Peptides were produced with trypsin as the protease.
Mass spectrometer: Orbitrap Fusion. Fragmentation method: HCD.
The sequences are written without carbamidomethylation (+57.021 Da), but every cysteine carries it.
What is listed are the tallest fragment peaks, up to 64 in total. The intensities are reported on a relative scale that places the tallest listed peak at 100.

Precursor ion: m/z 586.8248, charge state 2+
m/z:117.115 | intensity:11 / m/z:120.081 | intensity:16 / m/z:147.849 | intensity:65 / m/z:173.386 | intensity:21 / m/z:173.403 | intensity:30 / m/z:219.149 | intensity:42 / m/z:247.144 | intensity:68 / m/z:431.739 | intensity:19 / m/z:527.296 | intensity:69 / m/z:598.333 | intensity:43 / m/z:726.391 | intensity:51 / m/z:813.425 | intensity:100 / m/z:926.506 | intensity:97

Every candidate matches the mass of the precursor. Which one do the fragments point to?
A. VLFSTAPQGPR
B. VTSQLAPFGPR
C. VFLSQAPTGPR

Answer: C
b and y ions with a match: 2 for A, 0 for B and 6 for C.

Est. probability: 99%
Labelled peaks:
120.081 → immonium F
219.149 → a2
247.144 → b2
527.296 → y5
598.333 → y6
726.391 → y7
813.425 → y8
926.506 → y9